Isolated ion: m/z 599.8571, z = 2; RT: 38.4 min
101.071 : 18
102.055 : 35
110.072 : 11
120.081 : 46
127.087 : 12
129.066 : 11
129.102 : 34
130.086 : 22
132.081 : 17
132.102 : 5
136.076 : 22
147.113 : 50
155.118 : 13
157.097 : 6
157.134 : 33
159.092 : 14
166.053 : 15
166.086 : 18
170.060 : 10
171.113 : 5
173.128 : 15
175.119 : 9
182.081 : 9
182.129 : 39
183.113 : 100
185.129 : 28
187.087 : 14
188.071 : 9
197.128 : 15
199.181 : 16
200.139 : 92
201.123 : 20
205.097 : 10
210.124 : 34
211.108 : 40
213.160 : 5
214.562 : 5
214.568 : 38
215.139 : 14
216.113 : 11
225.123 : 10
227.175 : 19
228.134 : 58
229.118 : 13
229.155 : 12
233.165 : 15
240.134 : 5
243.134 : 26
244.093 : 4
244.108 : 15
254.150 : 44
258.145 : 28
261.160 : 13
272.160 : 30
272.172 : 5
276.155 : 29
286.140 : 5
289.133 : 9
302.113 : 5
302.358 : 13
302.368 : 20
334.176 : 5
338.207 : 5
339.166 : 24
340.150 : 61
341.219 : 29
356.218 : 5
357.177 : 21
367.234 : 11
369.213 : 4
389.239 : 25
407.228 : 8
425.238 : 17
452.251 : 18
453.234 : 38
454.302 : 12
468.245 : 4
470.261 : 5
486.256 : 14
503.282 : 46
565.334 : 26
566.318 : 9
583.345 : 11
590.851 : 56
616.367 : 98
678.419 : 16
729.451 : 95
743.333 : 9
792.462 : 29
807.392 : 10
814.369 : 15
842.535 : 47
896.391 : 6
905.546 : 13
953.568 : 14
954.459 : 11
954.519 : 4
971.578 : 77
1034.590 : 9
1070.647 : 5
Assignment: QVELLLNIEK
Assignment confidence: 99%
Calculated mass: 1197.6969 Da
Explained intensity: 62%
Bond coverage: 9 of 9
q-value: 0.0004
Order not fixed by the main ion series: none
Identified fragments:
y1 147.113
y2 276.155
y3 389.239
y4 503.282
y5 616.367
y6 729.451
y7 842.535
y8 971.578
y9 1070.647
b2 228.134
b3 357.177
b4 470.261
b5 583.345
y1-H2O 129.102
y1-NH3 130.086
y2-H2O 258.145
y4-NH3 486.256
y8-H2O 953.568
b2-H2O 210.124
b2-NH3 211.108
b3-H2O 339.166
b3-NH3 340.150
b4-H2O 452.251
b4-NH3 453.234
b5-H2O 565.334
b5-NH3 566.318
b6-H2O 678.419
b7-H2O 792.462
b8-H2O 905.546
b9-H2O 1034.590
a1 101.071
a2 200.139
parent-H2O(2+) 590.851
int(LL-CO) 199.181
int(VE-CO) 201.123
int(EL-CO) 215.139
int(EL-H2O) 225.123
int(LL) 227.175
int(VE) 229.118
int(EL) 243.134
int(ELL-H2O) 338.207
int(LLN) 341.219
int(ELL) 356.218
int(LLLN) 454.302
immonium E 102.055

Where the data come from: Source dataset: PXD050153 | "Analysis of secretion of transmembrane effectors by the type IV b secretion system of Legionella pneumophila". Source organism: Legionella pneumophila. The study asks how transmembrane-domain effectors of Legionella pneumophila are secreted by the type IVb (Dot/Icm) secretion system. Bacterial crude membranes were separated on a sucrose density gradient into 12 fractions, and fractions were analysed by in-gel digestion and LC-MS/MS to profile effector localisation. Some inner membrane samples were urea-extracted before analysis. Enzyme used for proteolysis: trypsin. These are HCD spectra acquired on Q Exactive.